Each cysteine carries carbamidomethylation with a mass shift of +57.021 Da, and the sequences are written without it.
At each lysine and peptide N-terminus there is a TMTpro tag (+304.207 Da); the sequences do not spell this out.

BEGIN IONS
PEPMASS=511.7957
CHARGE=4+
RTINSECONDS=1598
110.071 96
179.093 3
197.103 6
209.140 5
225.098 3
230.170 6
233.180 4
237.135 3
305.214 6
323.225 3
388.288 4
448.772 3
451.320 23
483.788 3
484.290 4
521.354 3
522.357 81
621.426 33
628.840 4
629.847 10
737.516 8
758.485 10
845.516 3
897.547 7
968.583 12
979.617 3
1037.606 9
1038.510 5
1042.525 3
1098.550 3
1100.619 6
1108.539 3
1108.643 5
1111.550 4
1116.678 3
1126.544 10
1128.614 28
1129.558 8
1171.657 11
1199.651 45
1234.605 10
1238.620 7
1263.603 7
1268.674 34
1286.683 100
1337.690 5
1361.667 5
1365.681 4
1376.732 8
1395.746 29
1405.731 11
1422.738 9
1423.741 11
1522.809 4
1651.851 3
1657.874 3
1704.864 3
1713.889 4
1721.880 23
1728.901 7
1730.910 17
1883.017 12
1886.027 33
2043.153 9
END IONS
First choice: KCACASHVAK, 99%
PTMs: only the fixed ones | Molecular formula: C69[13C]21H153N19[15N]6O23S2 | Calculated mass: 2043.1539 Da | Share of listed intensity explained: 68% | Bonds covered: 9 of 9 | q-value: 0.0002 | Protein match: Drebrin (Dbn1, Q07266) | Taxon: Rattus norvegicus
Assigned peaks: 110.071 = H immonium, 197.103 = internal-SH-CO, 209.140 = internal-HV-CO, 225.098 = internal-SH, 237.135 = internal-HV, 305.214 = whole tag, 451.320 = y1, 522.357 = y2, 621.426 = y3, 737.516 = b1, 758.485 = y4, 845.516 = y5, 897.547 = b2, 968.583 = b3, 1100.619 = a4, 1128.614 = b4, 1171.657 = a5, 1199.651 = b5, 1268.674 = b6-H2O, 1286.683 = b6, 1395.746 = a7, 1405.731 = b7-H2O, 1423.741 = b7, 1522.809 = b8

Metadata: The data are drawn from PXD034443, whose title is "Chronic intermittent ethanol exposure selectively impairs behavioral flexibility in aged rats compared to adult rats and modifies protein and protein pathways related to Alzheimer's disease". The origin of the sample is Rattus norvegicus. Recorded for this sample: material: hippocampus; time: aged (70 weeks old at start); tmt mix: ethanol gavage and water gavage rats; fraction: 16. Protease: trypsin. Instrument: Q Exactive HF.